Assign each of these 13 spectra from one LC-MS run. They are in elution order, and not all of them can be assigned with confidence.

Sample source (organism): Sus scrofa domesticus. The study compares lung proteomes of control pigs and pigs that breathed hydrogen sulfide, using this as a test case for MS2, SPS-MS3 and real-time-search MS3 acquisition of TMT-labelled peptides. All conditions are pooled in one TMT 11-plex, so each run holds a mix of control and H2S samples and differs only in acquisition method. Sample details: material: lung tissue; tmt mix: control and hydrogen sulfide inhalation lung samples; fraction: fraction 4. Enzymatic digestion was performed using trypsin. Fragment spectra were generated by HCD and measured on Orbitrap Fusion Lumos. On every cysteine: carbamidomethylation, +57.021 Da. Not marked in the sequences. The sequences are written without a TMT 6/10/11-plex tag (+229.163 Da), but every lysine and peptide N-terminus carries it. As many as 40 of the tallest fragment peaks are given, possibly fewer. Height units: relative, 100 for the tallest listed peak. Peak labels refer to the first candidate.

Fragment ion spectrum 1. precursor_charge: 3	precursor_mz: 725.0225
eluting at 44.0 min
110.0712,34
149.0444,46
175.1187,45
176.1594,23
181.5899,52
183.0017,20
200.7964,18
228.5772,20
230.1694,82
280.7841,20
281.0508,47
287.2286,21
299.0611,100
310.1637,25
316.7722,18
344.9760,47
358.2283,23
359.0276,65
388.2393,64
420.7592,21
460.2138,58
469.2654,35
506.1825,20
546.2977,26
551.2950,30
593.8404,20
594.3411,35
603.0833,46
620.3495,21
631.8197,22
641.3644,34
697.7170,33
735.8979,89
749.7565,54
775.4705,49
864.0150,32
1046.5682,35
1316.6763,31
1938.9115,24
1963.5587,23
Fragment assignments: no ion series assigned
Peptide: no peptide assigned

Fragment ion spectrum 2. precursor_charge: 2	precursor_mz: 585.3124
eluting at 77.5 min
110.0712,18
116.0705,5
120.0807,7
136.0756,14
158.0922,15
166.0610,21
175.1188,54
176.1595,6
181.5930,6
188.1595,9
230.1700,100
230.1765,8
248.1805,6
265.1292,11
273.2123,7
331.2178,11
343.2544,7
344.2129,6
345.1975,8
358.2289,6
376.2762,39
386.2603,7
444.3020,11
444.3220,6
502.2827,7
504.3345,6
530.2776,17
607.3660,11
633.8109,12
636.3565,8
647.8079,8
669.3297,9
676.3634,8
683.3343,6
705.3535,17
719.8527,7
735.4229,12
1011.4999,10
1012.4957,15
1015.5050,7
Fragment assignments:
175.12: y_1
331.22: b_1
444.30: b_2
607.37: b_3
735.42: b_4
158.09: y_1-NH3
136.08: Imm-Y
230.17: tag ion
Peptide: TLYQMER
Assignment confidence: 75%
Close rivals: -

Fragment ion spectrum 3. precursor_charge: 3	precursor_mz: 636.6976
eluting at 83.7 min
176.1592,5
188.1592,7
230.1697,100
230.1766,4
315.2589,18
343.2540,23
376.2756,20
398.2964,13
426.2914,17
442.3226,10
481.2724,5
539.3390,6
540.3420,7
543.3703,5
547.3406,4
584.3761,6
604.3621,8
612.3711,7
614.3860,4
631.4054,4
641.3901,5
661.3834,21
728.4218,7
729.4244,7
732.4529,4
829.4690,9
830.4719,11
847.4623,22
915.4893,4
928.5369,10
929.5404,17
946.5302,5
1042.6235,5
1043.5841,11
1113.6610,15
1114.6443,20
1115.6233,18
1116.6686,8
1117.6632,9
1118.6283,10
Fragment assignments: no ion series assigned
Peptide: unidentified
Some peaks fit a peptide that may have been co-isolated: PVWGGGNK (2+, m/z 636.88): y_1 376.28, b_2 426.29, y_3 547.34, y_4 604.36, b_3 612.37, y_5 661.38, y_6 847.46, y_7 946.53

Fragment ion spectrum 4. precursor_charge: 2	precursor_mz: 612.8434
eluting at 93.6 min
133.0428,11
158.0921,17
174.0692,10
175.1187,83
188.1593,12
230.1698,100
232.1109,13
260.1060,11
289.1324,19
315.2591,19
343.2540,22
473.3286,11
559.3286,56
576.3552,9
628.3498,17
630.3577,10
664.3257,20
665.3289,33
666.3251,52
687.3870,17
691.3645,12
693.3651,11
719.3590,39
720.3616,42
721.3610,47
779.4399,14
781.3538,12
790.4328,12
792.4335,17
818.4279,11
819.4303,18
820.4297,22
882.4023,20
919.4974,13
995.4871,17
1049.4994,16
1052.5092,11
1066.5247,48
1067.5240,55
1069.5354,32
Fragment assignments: no ion series assigned
Peptide: no reliable match

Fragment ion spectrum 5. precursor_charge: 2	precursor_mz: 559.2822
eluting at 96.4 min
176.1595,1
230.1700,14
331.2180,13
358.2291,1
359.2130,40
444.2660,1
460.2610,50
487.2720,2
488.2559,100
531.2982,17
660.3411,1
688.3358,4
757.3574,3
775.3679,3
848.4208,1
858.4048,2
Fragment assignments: no ion series assigned
Peptide: unknown

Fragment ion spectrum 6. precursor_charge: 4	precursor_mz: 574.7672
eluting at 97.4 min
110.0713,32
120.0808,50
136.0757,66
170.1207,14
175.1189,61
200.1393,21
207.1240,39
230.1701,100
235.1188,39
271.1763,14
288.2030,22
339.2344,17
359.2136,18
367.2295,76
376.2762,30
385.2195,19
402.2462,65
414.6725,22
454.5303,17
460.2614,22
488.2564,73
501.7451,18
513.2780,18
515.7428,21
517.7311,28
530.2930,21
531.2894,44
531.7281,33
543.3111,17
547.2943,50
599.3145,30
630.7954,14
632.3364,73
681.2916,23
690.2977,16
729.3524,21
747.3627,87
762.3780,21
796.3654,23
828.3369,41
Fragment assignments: no ion series assigned
Peptide: none found

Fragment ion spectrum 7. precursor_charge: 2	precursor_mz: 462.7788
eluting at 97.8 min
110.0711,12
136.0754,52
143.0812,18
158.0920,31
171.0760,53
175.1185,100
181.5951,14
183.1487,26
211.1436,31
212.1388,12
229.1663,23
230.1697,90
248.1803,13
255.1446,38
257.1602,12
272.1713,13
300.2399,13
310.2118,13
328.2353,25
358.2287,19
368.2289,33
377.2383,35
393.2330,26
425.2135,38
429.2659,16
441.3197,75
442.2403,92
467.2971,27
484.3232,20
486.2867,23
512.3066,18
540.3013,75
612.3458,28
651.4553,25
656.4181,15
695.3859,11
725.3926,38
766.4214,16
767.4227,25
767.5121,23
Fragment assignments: no ion series assigned
Peptide: unassigned

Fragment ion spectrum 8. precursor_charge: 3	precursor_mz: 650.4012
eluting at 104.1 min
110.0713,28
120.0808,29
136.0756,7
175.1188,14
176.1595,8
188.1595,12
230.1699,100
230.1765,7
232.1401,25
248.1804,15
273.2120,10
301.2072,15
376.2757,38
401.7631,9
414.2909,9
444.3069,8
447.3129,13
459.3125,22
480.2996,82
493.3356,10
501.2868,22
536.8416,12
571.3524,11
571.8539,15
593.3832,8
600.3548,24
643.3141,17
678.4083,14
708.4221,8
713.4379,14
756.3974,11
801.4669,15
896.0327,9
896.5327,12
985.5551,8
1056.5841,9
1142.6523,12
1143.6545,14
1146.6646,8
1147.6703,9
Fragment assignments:
376.28: y_1
447.31: y_2
708.42: y_4
1146.66: y_8
401.76: b_4++
571.35: b_7++
120.08: Imm-F
230.17: tag ion
571.85: b_7++ isotope
1147.67: y_8 isotope
Peptide: GTGKPLEVNFAK at M+1
Assignment confidence: 85%
Close rivals: -

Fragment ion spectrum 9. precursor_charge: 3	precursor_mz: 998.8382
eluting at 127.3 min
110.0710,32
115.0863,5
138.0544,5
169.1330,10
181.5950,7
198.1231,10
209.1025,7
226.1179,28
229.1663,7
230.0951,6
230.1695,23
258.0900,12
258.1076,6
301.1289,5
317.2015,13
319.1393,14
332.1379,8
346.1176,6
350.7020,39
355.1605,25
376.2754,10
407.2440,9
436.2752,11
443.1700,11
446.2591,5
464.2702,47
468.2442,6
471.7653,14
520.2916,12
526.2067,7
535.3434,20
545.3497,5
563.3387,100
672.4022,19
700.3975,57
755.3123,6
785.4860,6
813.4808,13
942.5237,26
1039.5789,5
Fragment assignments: no ion series assigned
Peptide: no reliable match

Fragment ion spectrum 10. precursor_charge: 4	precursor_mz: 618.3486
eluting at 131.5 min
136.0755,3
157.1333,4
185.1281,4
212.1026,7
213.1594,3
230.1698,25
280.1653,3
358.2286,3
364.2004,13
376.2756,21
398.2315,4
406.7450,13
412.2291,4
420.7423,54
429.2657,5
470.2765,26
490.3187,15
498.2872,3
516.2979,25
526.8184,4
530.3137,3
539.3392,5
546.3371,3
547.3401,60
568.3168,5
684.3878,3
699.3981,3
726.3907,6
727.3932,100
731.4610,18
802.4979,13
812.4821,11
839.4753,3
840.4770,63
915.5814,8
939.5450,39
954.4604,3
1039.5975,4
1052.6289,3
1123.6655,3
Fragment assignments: no ion series assigned
Peptide: no reliable match
Some peaks fit a peptide that may have been co-isolated: QASPNIVIALAGNK (3+, m/z 618.71): y_1 376.28, b_2 429.27, y_2 490.32, b_3 516.30, y_3 547.34, b_5 727.39, y_5 731.46, y_6 802.50, b_6 840.48, y_7 915.58, b_7 939.55, b_8 1052.63, b_9 1123.67

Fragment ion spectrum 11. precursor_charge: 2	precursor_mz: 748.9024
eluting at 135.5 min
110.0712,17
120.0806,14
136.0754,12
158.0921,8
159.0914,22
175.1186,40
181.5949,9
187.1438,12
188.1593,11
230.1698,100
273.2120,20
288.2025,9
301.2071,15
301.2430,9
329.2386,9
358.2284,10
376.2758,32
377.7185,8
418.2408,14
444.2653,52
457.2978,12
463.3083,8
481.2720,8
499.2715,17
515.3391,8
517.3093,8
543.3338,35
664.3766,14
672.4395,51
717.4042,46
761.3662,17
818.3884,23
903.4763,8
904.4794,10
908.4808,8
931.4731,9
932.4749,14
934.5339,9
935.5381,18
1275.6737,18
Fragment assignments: no ion series assigned
Peptide: none found

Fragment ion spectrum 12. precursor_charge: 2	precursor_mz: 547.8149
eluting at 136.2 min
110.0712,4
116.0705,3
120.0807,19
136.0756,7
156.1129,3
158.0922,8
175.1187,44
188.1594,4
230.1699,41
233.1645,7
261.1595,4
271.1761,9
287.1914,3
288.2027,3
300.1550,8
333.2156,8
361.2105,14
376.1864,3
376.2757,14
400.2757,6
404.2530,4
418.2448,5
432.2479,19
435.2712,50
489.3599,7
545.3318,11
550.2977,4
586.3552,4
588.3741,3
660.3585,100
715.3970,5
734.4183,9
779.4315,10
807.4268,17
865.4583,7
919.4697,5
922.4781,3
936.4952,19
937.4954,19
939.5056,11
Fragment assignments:
175.12: y_1
288.20: y_2
435.27: y_3
550.30: y_4
734.42: y_6
361.21: b_1
432.25: b_2
545.33: b_3
660.36: b_4
807.43: b_5
158.09: y_1-NH3
271.18: y_2-NH3
418.24: y_3-NH3
333.22: a_1
404.25: a_2
779.43: a_5
233.16: int. FL-CO
261.16: int. FL
300.16: int. ALD
376.19: int. LDF
120.08: Imm-F
230.17: tag ion
Peptide: MALDFLR
Assignment confidence: 90%
Close rivals: -

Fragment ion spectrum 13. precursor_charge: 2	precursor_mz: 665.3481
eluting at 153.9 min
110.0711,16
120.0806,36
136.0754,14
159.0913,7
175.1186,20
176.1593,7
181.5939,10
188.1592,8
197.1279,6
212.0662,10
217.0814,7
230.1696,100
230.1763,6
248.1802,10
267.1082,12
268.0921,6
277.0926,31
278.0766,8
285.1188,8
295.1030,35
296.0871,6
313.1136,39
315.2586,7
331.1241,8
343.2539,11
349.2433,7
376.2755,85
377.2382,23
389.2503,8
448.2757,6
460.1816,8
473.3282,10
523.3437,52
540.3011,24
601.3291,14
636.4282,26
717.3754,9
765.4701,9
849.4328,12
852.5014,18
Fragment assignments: no ion series assigned
Peptide: none found